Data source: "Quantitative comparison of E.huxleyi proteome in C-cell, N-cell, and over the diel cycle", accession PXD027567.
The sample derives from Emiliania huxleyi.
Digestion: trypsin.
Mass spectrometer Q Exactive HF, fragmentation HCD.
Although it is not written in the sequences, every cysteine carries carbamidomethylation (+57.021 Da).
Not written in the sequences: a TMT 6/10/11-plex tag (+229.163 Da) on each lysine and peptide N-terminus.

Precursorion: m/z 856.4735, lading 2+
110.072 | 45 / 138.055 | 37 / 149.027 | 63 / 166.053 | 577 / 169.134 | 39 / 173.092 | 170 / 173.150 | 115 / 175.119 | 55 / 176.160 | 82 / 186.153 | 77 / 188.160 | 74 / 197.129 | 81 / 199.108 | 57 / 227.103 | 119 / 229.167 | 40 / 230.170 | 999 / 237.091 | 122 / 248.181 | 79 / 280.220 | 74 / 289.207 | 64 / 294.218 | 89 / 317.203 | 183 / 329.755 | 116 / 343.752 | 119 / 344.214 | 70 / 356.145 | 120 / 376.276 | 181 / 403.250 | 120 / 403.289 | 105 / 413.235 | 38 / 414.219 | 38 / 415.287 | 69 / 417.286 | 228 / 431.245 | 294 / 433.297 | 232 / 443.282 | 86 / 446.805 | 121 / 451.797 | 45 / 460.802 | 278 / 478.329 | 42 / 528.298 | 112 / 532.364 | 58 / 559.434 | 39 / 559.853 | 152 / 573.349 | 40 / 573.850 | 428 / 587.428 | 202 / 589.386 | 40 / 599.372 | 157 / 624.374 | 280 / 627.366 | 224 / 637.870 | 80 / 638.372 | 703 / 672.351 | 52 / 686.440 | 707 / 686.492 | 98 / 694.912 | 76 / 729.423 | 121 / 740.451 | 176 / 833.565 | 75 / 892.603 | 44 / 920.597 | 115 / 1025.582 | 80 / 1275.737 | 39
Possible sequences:
- KVFSPEEISAM[+15.9949]: 99%
Calculated monoisotopic mass: 1710.9268 Da; Explained intensity: 41%; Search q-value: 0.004; Precursor neutral mass: 1710.932 Da; Order taken from the database: P5-E6
Fragment matches: intact tag = 230.170, b7(2+) = 638.372, y1 = 166.053, b6(2+) = 573.850, b1 = 587.428, y2-CH4SO = 173.092, y2 = 237.091, b9-H2O(2+) = 729.423, internal PEE = 356.145, b4 = 920.597, b2 = 686.492, b8(2+) = 694.912, b3 = 833.565, a4 = 892.603, b7 = 1275.737, a1 = 559.434